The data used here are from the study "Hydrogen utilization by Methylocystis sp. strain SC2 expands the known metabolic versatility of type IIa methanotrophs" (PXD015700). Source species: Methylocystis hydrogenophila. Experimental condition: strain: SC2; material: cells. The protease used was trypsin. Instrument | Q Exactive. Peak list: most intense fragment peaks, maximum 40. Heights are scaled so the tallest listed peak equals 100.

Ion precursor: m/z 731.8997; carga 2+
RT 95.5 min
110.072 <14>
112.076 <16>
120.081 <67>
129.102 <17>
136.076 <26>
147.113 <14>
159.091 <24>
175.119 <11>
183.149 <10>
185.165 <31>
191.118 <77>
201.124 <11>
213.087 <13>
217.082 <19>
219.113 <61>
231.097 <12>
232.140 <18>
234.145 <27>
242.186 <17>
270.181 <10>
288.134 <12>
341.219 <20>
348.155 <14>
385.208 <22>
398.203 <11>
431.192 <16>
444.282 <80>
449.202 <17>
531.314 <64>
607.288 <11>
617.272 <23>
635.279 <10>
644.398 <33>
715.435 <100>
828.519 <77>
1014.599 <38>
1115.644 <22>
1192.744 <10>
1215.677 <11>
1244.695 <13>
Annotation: immonium F 120.081 | y1-H2O 129.102 | y1 147.113 | immonium W 159.091 | a2 191.118 | internal-IS 201.124 | internal-ET-H2O 213.087 | b2 219.113 | internal-ET 231.097 | y2 234.145 | internal-TW 288.134 | b3 348.155 | internal-SPIS 385.208 | b4-H2O 431.192 | y4 444.282 | b4 449.202 | y5 531.314 | a5 607.288 | b5-H2O 617.272 | b5 635.279 | y6 644.398 | y7 715.435 | y8 828.519 | y9 1014.599 | y10 1115.644 | y11 1244.695
Sequence: AFETWIAISPISK (prob. 60%); AFETWIAISPLSK (prob. 35%)
Mass alone cannot separate the I and L versions.